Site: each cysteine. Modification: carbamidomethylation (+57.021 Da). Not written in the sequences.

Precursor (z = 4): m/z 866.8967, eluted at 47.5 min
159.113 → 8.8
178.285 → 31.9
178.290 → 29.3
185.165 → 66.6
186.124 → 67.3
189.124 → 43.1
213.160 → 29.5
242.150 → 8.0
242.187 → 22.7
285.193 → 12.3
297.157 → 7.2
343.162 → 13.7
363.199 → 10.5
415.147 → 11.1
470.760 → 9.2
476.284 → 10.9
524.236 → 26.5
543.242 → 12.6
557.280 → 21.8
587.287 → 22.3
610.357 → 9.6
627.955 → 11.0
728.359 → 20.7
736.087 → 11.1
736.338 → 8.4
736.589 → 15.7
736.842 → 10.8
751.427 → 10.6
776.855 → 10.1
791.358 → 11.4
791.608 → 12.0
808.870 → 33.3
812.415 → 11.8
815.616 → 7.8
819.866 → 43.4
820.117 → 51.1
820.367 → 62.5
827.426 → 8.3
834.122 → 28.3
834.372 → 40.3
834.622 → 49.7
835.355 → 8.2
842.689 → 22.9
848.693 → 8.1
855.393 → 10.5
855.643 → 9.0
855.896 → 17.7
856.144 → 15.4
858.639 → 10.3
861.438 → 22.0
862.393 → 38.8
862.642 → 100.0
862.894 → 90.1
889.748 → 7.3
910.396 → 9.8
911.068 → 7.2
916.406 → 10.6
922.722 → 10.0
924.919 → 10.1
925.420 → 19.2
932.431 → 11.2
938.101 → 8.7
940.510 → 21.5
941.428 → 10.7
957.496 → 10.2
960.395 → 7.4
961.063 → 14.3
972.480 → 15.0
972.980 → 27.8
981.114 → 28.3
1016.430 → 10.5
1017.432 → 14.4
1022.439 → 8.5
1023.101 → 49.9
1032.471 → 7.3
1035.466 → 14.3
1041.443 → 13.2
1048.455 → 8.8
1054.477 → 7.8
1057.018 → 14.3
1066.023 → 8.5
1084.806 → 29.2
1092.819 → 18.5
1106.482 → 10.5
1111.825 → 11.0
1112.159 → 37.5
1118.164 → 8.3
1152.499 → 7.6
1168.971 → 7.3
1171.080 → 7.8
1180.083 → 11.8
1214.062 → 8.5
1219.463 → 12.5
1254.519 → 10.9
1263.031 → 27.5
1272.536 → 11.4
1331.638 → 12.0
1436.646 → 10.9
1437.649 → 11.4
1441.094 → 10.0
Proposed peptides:
1. IVGKPDSDKPSMDMDQHFNGINHTFEYGDGI - 99%
Modified residues: none; Formula: C150H222N40O51S2; Theoretical neutral mass: 3463.5449 Da; Error: +3.7 ppm; Backbone bonds with an ion: 17 of 30; Source protein: Serine acetyltransferase (cysE, P0A9D6); Species: Escherichia coli; Order taken from the database: I1-V2, G3-K4, P5-D6, S7-D8, P10-D15, Q16-H17, N19-I21, T24-F25
Matched peaks: 185.165 is a2+, 189.124 is y2+, 213.160 is b2+, 242.187 is a3+, 285.193 is internal VGK, 343.162 is y4-H2O+, 415.147 is internal PDSD, 470.760 is b9++, 524.236 is y5+, 543.242 is internal PDSDK, 610.357 is b6+, 627.955 is b17+++, 808.870 is b15++, 812.415 is b8+, 855.393 is b23+++, 862.393 is parent-H2O++++, 862.642 is parent-NH3++++, 862.894 is parent-NH3++++ iso1, 916.406 is y16-NH3++, 924.919 is y16++, 925.420 is y16++ iso1, 932.431 is b17-H2O++, 938.101 is b25+++, 940.510 is b9+, 941.428 is b17++, 981.114 is b26+++, 1023.101 is y27+++, 1035.466 is b27+++, 1054.477 is b28+++, 1084.806 is y29+++, 1092.819 is b29+++, 1111.825 is b30+++, 1112.159 is b30+++ iso1, 1152.499 is y10+, 1214.062 is b22++, 1254.519 is y22-NH3++, 1263.031 is y22++, 1436.646 is y13+, 1437.649 is y13+ iso1

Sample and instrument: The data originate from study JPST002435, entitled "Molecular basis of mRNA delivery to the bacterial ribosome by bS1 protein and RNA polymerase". Organism: Escherichia coli. Digestion protease: trypsin. Fragment spectra were generated by HCD and measured on Orbitrap Fusion Lumos.